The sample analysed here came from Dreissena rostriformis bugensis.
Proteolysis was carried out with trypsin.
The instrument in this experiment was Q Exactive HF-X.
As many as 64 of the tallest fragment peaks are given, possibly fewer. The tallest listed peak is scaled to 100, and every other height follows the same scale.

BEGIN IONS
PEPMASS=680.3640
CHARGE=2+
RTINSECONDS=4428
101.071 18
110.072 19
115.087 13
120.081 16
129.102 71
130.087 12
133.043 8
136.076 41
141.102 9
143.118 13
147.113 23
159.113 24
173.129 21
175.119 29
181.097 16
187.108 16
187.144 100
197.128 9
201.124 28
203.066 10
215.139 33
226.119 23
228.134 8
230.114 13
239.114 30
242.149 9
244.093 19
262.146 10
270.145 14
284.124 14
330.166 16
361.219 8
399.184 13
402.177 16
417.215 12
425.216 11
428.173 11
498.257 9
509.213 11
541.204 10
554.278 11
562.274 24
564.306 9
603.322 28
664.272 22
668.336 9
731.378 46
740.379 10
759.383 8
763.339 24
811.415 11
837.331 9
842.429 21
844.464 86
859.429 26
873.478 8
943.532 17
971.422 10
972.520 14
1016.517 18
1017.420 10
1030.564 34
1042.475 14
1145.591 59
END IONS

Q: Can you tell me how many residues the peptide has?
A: 12 residues.

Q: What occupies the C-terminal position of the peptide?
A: R, that is, arginine.

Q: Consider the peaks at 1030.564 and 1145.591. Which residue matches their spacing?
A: The gap amounts to 115.027; the matching residue is aspartate (D) at residue mass 115.027.

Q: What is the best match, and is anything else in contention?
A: TLDSVLQNQSVR
How sure: 0.99

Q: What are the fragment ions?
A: imm. Q 101.071; y1 175.119; a2 187.144; b2-H2O 197.128; b2 215.139; b3 330.166; y3 361.219; b4-H2O 399.184; b5-H2O 498.257; y5 603.322; y6 731.378; b7-NH3 740.379; y7 844.464; y8 943.532; y9 1030.564; y10 1145.591

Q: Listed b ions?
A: b2 and b3.

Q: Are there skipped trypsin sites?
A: Count: 0.